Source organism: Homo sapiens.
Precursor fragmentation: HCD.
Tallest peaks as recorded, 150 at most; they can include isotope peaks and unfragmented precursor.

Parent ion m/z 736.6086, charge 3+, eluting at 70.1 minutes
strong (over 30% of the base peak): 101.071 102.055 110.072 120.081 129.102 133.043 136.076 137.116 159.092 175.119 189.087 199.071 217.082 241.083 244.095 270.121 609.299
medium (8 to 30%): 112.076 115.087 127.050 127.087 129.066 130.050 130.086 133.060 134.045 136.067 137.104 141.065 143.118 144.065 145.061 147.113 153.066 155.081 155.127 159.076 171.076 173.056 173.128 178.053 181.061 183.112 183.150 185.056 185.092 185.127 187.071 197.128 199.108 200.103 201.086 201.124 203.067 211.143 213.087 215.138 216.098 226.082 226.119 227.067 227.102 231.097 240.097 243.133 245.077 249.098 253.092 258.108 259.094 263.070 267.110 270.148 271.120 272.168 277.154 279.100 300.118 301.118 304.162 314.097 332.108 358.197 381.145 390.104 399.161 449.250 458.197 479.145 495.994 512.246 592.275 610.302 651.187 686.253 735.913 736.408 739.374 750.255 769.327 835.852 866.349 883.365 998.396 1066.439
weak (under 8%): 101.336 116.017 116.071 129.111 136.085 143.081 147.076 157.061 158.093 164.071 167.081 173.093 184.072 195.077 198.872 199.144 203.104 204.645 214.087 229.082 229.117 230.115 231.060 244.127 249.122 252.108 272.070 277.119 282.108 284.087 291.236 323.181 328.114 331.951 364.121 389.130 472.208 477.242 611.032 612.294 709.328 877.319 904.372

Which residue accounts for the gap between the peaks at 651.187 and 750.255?
The gap amounts to 99.068; the matching residue is valine (V) at residue mass 99.068.

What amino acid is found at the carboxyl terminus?
N = asparagine.

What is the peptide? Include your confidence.
DTDM(ox)DGVGDQC(cam)DNC(cam)PLEHN
Reliability: 0.99
Other candidates: none in contention

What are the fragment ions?
y1 at 133.06, y2 at 270.12, y3 at 399.16, y4 at 512.25, y5 at 609.30, y6 at 769.33, y7 at 883.37, y8 at 998.40, b2 at 217.08, b3 at 332.11, b4 at 479.15, b6 at 651.19, b7 at 750.26, y2-H2O at 252.11, y2-NH3 at 253.09, y2-NH3²⁺ at 127.05, y5-NH3 at 592.28, y7-NH3 at 866.35, b2-H2O at 199.07, b3-H2O at 314.10, a2 at 189.09, int. C(cam)DN at 390.10, int. PLEH at 477.24, imm(Q) at 101.07, imm(E) at 102.06, imm(H) at 110.07, imm(C(cam)) at 133.04, imm(C(cam)) 13C at 134.05, y5 13C at 610.30

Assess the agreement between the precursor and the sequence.
The calculated m/z comes out at 736.6019, for an error of +9.1 ppm.